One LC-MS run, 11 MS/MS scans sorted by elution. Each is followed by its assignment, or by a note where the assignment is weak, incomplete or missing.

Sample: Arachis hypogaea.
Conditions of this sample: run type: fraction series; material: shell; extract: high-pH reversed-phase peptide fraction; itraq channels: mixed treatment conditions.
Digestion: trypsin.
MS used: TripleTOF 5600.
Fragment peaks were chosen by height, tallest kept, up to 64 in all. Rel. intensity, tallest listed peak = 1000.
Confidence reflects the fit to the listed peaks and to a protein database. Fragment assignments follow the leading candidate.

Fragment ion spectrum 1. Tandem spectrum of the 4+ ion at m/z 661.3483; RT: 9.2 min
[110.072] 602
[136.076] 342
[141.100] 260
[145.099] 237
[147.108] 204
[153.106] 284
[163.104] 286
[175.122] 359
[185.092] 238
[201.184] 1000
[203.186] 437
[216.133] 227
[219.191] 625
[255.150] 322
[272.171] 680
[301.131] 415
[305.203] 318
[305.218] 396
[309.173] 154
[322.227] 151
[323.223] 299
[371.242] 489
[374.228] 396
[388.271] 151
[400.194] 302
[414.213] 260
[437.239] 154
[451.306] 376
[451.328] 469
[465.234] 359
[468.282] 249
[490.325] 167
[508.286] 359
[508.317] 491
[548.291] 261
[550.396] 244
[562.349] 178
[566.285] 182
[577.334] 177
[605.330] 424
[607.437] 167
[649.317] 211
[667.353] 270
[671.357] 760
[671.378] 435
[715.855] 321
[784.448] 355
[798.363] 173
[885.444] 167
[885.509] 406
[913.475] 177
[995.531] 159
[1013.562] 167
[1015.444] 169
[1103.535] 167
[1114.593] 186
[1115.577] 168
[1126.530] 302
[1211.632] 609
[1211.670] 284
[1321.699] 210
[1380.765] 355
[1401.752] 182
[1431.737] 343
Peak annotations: 175.12 (y1 +R); 272.17 (y2 +P); 371.24 (y3 +V); 671.36 (y5 +YH); 784.45 (y6 +L); 885.51 (y7 +T); 1013.56 (y8 +Q); 1114.59 (y9 +T); 1211.67 (y10 +P); 566.29 (b2 +(itraq8)-C(cam)T); 255.15 (y2-NH3); 995.53 (y8-H2O); 649.32 (b3-H2O); 414.21 (internal LYH); 110.07 (Imm-H); 136.08 (Imm-Y)
Match: (itraq8)-C(cam)TTNC(cam)GK(itraq8)PTQTLYHVPR at M+1 (60%) / (itraq8)-C(cam)TTN(deam)C(cam)GK(itraq8)PTQTLYHVPR (40%)

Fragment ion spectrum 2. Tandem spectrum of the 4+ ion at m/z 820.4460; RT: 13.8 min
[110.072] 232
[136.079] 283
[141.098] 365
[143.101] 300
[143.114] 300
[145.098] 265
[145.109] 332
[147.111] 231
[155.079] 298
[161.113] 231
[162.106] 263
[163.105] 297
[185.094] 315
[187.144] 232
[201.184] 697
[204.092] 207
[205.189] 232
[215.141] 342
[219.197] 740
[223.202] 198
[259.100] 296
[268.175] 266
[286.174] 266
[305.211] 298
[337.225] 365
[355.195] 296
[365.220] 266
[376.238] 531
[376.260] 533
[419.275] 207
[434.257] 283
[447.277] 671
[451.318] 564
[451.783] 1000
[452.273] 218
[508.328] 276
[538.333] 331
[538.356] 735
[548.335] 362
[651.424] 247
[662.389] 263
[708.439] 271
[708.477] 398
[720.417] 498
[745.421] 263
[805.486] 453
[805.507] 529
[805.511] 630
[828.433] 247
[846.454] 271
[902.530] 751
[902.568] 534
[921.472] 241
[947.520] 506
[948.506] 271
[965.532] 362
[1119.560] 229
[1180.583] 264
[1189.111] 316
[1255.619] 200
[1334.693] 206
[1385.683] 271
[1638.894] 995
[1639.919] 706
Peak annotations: 451.32 (y1 +K(itraq8)); 538.36 (y2 +S); 651.42 (y3 +I); 805.51 (y5 +PG); 902.57 (y6 +P); 451.78 (y6²⁺); 548.34 (b3 +(itraq8)-AAT); 662.39 (b4 +N); 965.53 (b7 +TTT); 1189.11 (b21²⁺); 745.42 (b5-H2O); 846.45 (b6-H2O); 947.52 (b7-H2O); 948.51 (b7-NH3); 1180.58 (b21-NH3²⁺); 365.22 (internal PPGI)
Match: (itraq8)-AATNTTTPASYPRPSPPSTSSPPGISK(itraq8) (90%)
Modifications: an iTRAQ 8-plex tag on the N-terminus and an iTRAQ 8-plex tag on K27
Bonds covered: 8 of 26
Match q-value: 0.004

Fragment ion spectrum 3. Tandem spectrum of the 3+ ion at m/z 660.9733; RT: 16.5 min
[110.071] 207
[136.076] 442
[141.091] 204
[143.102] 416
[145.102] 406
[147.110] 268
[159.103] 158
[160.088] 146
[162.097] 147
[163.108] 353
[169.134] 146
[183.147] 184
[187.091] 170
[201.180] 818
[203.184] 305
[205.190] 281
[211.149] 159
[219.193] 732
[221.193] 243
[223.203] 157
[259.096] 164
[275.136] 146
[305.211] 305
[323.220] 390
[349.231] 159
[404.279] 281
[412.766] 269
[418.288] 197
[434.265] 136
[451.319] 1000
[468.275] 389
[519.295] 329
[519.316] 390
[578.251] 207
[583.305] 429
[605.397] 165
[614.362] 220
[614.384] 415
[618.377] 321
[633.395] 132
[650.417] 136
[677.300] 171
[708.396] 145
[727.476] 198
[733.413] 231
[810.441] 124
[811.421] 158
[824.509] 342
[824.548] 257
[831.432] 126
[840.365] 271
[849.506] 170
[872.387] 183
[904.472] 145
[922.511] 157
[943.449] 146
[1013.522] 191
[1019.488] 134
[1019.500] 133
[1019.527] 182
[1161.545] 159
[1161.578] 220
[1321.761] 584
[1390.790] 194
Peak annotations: 677.30 (y6); 840.37 (y7 +Y); 468.28 (b1 +(itraq8)-Y); 872.39 (b5); 136.08 (Imm-Y); 305.21 (cleaved tag)
Match: (itraq8)-YSN(deam)SDAVVYVGC(cam)GER (45%) / other (55%)

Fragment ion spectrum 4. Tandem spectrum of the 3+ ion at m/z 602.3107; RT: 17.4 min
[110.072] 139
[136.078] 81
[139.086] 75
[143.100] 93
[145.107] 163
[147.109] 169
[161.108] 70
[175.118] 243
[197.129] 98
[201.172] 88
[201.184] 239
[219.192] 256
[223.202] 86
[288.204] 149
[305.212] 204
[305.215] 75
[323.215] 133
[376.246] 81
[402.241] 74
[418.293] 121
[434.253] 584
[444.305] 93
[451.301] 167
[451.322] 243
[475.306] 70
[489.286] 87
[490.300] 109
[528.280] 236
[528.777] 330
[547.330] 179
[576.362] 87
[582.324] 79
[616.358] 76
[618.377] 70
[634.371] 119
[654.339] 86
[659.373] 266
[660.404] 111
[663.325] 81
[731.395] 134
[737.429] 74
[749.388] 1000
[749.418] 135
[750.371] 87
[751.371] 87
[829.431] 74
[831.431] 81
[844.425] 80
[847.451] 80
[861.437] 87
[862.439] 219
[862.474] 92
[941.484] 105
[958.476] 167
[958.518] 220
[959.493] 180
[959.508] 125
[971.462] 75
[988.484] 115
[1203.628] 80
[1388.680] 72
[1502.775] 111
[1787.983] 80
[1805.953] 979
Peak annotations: 175.12 (y1 +R); 288.20 (y2 +L); 402.24 (y3 +N); 489.29 (y4 +S); 659.37 (y6 +GI); 861.44 (y8 +SD); 958.48 (y9 +P); 528.28 (y10²⁺ +P); 434.25 (b1 +(itraq8)-E); 547.33 (b2 +L); 634.37 (b3 +S); 749.39 (b4 +D); 844.43 (y8-NH3); 941.48 (y9-NH3); 616.36 (b3-H2O); 731.40 (b4-H2O); 305.21 (cleaved tag); 528.78 (y10²⁺ iso1); 862.44 (y8 iso1)
Match: (itraq8)-ELSDPPSDGISNLR at M+1 (80%) / other (20%)

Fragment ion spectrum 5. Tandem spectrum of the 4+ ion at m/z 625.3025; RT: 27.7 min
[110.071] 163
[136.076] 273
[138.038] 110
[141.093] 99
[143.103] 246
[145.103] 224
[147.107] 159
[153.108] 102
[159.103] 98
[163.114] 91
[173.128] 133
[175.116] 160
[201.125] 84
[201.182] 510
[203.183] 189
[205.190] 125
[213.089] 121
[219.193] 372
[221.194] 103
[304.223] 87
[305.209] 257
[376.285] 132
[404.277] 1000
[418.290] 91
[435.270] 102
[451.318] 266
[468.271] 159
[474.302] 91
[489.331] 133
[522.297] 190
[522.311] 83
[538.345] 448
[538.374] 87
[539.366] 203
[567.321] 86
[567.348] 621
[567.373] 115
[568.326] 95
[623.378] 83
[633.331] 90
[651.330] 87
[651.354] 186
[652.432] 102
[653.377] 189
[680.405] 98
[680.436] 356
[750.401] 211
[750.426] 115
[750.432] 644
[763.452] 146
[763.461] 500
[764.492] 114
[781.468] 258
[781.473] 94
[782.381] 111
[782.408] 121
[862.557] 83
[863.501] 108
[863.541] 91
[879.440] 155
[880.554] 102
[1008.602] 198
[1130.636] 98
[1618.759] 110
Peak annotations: 175.12 (y1 +R); 435.27 (y3 +FL); 522.30 (y4 +S); 651.35 (y5 +E); 782.38 (y6 +M); 879.44 (y7 +P); 468.27 (b1 +(itraq8)-Y); 1130.64 (b4 +K(itraq8)DD); 1618.76 (b8); 633.33 (y5-H2O); 136.08 (Imm-Y); 305.21 (cleaved tag)
Match: (itraq8)-YK(itraq8)DDEEDDPMESFLR at M+1 (90%)
Modifications: an iTRAQ 8-plex tag on the N-terminus and an iTRAQ 8-plex tag on K2
Bonds covered: 8 of 14
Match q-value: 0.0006

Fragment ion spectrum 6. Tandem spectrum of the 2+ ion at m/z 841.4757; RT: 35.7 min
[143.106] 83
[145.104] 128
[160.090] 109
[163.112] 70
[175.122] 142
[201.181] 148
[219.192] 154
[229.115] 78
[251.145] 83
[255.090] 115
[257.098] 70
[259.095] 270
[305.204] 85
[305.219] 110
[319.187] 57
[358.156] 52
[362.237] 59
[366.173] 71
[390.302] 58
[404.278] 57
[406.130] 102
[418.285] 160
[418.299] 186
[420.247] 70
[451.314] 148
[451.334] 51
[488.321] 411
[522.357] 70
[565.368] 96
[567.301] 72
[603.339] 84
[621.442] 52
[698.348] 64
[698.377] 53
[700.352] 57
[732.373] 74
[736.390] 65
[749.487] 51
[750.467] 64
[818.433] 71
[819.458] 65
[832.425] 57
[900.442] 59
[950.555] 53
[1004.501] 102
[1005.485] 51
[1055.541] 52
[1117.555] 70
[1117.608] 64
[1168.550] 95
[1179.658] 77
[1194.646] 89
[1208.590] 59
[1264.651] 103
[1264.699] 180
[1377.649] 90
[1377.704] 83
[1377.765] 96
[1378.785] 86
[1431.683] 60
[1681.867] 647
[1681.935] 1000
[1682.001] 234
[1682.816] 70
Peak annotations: 175.12 (y1 +R); 488.32 (y4 +SLI); 603.34 (y5 +N(deam)); 818.43 (y7 +TN); 1004.50 (y9 +AD); 1264.65 (y11 +FI); 418.30 (b1 +(itraq8)-L); 565.37 (b2 +F); 749.49 (b4 +IA); 1194.65 (b8); 700.35 (y6-NH3); 1377.70 (b10-NH3); 390.30 (a1)
Match: (itraq8)-LFIADTNN(deam)SLIR (98%)
Modifications: an iTRAQ 8-plex tag on the N-terminus and deamidation on N8
Bonds covered: 8 of 11
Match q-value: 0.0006

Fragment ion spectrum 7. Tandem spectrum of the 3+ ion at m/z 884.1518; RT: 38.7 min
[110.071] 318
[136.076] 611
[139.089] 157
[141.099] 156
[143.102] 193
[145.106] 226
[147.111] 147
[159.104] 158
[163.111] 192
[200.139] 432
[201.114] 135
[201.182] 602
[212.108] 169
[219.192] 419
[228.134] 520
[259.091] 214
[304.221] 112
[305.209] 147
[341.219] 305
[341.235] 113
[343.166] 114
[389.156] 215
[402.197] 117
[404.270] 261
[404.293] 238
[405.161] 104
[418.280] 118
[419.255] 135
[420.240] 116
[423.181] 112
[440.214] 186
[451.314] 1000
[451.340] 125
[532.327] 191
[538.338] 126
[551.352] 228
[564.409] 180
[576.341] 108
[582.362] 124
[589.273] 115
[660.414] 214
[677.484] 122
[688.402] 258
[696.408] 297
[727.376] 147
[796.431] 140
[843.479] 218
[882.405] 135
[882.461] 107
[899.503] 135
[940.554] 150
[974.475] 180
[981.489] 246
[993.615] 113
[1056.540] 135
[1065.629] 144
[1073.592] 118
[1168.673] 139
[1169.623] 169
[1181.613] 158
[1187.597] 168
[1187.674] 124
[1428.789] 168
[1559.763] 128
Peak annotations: 451.31 (y1 +K(itraq8)); 564.41 (y2 +L); 677.48 (y3 +I); 1065.63 (y6 +C(cam)LD); 551.35 (b2 +(itraq8)-VF); 688.40 (b3 +H); 899.50 (b5 +PN); 882.46 (b5-NH3); 660.41 (a3); 110.07 (Imm-H)
Match: (itraq8)-VFHPNINSN(deam)GSIC(cam)LDILK(itraq8) (60%) / (itraq8)-VFHPNINSNGSIC(cam)LDILK(itraq8) at M+1 (10%) / (itraq8)-VFHPNIN(deam)SNGSIC(cam)LDILK(itraq8) (10%) / other (20%)

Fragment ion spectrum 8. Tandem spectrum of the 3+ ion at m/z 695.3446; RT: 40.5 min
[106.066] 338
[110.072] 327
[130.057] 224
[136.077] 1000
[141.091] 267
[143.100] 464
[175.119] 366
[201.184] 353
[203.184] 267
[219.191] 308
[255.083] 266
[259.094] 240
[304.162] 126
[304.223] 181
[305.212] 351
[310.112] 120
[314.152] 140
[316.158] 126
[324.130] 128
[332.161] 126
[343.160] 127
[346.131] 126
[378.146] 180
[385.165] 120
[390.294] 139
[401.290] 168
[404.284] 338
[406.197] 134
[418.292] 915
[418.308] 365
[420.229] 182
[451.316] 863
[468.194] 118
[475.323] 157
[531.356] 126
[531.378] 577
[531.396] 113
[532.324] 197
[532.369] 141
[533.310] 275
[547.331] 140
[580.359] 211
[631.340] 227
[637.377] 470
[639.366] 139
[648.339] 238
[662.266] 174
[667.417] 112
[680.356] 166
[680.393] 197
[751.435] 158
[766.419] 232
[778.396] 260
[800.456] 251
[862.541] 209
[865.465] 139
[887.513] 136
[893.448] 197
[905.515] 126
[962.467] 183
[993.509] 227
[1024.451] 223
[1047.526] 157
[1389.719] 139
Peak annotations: 175.12 (y1 +R); 401.29 (y3 +IL); 631.34 (y5 +DD); 778.40 (y6 +F); 404.28 (b1 +(itraq8)-V); 648.34 (b3 +EN(deam)); 962.47 (b6 +QEG); 305.21 (cleaved tag)
Match: (itraq8)-VEN(deam)QEGVMNFDDILR (45%) / other (55%)

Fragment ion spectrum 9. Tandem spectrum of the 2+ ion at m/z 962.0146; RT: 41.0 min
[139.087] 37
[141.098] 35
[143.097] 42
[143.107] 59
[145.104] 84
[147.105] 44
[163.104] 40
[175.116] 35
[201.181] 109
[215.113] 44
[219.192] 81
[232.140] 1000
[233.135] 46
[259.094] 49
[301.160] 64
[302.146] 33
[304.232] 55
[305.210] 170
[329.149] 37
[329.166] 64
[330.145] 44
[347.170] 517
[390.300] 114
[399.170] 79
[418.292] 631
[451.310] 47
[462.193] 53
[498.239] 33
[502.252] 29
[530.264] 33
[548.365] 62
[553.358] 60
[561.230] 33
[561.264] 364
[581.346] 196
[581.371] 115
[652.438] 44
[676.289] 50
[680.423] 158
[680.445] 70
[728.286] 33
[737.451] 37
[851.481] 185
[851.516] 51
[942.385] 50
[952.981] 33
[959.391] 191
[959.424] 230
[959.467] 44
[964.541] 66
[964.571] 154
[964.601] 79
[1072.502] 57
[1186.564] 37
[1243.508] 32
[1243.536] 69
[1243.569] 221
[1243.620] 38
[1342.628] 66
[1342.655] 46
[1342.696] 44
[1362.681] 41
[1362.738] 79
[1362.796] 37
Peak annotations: 175.12 (y1 +R); 232.14 (y2 +G); 347.17 (y3 +N(deam)); 462.19 (y4 +D); 561.26 (y5 +V); 676.29 (y6 +D); 959.42 (y8 +PW); 1072.50 (y9 +L); 1186.56 (y10 +N); 1243.57 (y11 +G); 1342.63 (y12 +V); 418.29 (b1 +(itraq8)-I); 581.37 (b2 +Y); 680.42 (b3 +V); 737.45 (b4 +G); 851.48 (b5 +N); 964.57 (b6 +L); 1362.74 (b9 +PWD); 215.11 (y2-NH3); 330.15 (y3-NH3); 942.39 (y8-NH3); 390.30 (a1); 553.36 (a2); 652.44 (a3); 952.98 (parent-H2O²⁺); 728.29 (internal PWDVDN(deam)); 305.21 (cleaved tag)
Match: (itraq8)-IYVGNLPWDVDN(deam)GR (90%)
Modifications: an iTRAQ 8-plex tag on the N-terminus and deamidation on N12
Bonds covered: 12 of 13

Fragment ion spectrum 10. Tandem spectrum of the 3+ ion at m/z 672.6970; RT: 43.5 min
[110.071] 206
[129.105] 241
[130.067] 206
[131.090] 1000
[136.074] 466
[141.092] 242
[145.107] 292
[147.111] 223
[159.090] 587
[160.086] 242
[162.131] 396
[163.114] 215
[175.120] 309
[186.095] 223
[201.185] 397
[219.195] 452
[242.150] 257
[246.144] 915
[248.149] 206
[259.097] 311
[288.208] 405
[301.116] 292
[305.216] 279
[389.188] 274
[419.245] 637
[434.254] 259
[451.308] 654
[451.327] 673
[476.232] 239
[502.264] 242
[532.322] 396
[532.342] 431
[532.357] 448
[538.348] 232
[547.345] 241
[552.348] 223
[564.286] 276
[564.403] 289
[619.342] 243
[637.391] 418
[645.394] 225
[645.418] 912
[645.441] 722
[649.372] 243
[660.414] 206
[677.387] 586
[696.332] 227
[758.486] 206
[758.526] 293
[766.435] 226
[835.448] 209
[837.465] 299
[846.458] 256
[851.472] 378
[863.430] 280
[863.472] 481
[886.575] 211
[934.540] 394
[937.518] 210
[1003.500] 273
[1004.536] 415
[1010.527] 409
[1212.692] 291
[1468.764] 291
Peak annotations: 451.33 (y1 +K(itraq8)); 637.39 (y2 +W); 766.44 (y3 +E); 837.47 (y4 +A); 419.25 (y4²⁺); 934.54 (y5 +P); 564.29 (b3 +(itraq8)-DSG); 677.39 (b4 +L); 863.47 (b5 +W); 1010.53 (b6 +F); 159.09 (Imm-W); 305.22 (cleaved tag)
Match: (itraq8)-DSGLWFAPAEWK(itraq8) at M+1 (99%)
Modifications: an iTRAQ 8-plex tag on the N-terminus and an iTRAQ 8-plex tag on K12
Bonds covered: 9 of 11
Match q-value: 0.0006

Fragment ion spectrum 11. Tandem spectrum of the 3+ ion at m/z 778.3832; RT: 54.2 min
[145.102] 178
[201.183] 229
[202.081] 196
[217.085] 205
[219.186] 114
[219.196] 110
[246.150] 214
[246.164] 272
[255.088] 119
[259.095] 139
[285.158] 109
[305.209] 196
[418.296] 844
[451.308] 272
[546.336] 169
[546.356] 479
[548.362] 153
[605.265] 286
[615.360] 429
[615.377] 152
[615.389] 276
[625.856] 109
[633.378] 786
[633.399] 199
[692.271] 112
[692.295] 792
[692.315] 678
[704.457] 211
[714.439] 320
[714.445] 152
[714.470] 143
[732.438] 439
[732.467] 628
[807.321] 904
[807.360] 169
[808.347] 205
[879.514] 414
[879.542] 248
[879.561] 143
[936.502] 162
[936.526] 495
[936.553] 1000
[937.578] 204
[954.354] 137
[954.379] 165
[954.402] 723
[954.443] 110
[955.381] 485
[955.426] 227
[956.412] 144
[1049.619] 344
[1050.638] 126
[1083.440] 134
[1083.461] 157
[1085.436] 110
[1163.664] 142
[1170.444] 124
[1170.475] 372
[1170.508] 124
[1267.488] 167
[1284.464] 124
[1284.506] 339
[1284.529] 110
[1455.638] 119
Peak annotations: 605.27 (y5); 692.30 (y6 +S); 807.32 (y7 +D); 954.40 (y8 +F); 1083.44 (y9 +E); 1170.48 (y10 +S); 1284.51 (y11 +N); 418.30 (b1 +(itraq8)-L); 546.36 (b2 +Q); 633.38 (b3 +S); 732.47 (b4 +V); 879.51 (b5 +F); 936.55 (b6 +G); 1049.62 (b7 +L); 1163.66 (b8 +N); 1267.49 (y11-NH3); 615.38 (b3-H2O); 714.45 (b4-H2O); 704.46 (a4); 202.08 (internal NS); 305.21 (cleaved tag)
Match: (itraq8)-LQSVFGLNSEFDSFDD(-h2o)AR (45%) / (itraq8)-LQSVFGLNSEFDSFD(-h2o)DAR (45%) / other (10%)